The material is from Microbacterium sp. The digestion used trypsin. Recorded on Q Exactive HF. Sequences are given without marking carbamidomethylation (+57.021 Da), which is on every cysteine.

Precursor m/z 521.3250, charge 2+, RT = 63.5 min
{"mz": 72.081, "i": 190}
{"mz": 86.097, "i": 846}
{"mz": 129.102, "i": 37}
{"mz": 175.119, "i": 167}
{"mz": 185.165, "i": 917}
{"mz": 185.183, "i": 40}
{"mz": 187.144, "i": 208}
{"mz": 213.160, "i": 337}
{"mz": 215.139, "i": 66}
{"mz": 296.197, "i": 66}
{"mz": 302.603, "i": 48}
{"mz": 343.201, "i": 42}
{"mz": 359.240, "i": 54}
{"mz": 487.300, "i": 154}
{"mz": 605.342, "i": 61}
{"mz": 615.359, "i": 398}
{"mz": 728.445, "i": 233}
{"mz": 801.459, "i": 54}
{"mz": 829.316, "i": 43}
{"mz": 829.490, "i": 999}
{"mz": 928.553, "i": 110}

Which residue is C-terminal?
Arginine, symbol R.

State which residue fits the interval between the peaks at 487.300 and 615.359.
Peak-to-peak difference 128.059; matches glutamine (Q), residue mass 128.059.

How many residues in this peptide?
The peptide has 9 residues.

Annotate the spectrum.
y7: 829.490
a2: 185.165
immonium L/I: 86.097
y5: 615.359
b2: 213.160
y6: 728.445
internal TL-CO: 187.144
immonium V: 72.081
y1: 175.119
y4: 487.300
y8: 928.553
internal TL: 215.139
b3-H2O: 296.197
y3: 359.240
internal TLQ: 343.201

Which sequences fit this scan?
IVTLQQALR, secure

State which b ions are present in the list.
b2.

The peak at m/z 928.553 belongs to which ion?
The signal at m/z 928.553 corresponds to y8, namely the last 8 residues (VTLQQALR), charge 1+.

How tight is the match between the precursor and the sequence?
Calculated m/z 521.3244 implies an error of +1.2 ppm.

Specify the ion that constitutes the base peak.
The annotation at m/z 829.490 is y7, which stands for the last 7 residues (TLQQALR), charge 1+.